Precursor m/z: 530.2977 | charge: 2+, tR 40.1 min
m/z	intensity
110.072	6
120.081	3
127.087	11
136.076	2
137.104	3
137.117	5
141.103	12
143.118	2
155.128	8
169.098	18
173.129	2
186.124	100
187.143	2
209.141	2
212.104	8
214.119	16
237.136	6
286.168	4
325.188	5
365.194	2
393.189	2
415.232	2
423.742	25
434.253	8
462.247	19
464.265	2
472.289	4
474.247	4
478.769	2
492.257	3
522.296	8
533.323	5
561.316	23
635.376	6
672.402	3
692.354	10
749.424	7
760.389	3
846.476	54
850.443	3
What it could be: {"NVPNLHVMK(+8)": "almost certain, 99%"}
Mods: a heavy SILAC label on K9
Theoretical neutral mass: 1058.5786 Da
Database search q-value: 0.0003
Order not shown by the fragments: N1-V2, H6-V7
Ions assigned: 155.128 is y1, 286.168 is y2, 522.296 is y4, 635.376 is y5, 749.424 is y6, 846.476 is y7, 423.742 is y7^2, 214.119 is b2, 137.117 is y1-H2O, 415.232 is y7-NH3^2, 186.124 is a2, 209.141 is int HV-CO, 212.104 is int PN, 237.136 is int HV, 325.188 is int PNL, 365.194 is int NLH, 462.247 is int PNLH, 464.265 is int NLHV, 561.316 is int PNLHV, 692.354 is int PNLHVM, 110.072 is imm. H

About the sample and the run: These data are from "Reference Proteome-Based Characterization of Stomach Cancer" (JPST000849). The sample originates from Homo sapiens. Gastric cancer cell lysates mixed with a heavy SILAC-labelled reference proteome, digested, peptides fractionated, and fractions analysed by LC-MS/MS on a Q Exactive. Sample conditions: strain: MKN-74; material: cells; health: stomach cancer; fraction: fraction 7. Digestion of the proteins employed trypsin. Fragmentation: HCD; instrument: Q Exactive.